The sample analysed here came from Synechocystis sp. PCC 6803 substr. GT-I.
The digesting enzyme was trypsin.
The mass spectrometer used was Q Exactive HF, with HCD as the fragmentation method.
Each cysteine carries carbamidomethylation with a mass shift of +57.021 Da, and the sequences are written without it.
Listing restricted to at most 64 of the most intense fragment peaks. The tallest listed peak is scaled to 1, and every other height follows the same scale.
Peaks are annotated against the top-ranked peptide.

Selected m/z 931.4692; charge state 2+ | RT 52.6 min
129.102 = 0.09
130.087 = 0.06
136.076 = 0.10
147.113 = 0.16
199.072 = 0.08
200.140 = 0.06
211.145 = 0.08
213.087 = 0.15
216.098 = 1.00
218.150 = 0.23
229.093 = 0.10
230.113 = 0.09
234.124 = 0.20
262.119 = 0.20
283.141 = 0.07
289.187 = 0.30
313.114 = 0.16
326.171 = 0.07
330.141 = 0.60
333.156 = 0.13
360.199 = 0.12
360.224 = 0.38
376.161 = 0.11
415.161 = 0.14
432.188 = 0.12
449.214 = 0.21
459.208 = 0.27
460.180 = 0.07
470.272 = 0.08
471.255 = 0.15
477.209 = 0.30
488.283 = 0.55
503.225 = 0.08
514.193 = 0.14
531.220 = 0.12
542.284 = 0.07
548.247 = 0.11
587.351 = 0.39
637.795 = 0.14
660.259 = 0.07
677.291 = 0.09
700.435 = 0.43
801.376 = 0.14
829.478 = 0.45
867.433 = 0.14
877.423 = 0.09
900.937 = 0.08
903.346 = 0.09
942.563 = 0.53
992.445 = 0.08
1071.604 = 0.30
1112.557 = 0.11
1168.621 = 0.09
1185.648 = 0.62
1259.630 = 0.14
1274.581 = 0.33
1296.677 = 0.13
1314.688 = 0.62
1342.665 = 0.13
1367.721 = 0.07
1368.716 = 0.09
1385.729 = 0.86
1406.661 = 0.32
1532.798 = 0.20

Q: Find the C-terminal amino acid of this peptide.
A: It is lysine (K).

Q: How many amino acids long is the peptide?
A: Residues: 17.

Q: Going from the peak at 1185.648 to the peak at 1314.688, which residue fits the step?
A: A gap of 129.040 fits glutamate (E), residue mass 129.043.

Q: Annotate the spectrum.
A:
y1-18: 129.102
y1-17: 130.087
y1: 147.113
b2-17: 199.072
y2-18: 200.140
b2: 216.098
y2: 218.150
int(NN): 229.093
int(NF-28): 234.124
int(NF): 262.119
y3: 289.187
b3-17: 313.114
b3: 330.141
int(NFA): 333.156
y4: 360.224
int(NNF): 376.161
a4: 449.214
b4-17: 460.180
y5-17: 471.255
b4: 477.209
y5: 488.283
b5-17: 531.220
b5: 548.247
y6: 587.351
b6-17: 660.259
b6: 677.291
y7: 700.435
y8: 829.478
b8-17: 903.346
y9: 942.563
y10: 1071.604
y11-17: 1168.621
y11: 1185.648
y12-18: 1296.677
y12: 1314.688
y13-18: 1367.721
y13-18 isotope: 1368.716
y13: 1385.729
y14: 1532.798

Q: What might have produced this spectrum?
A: TNNFAENELELVQAAAK (prob. 99%)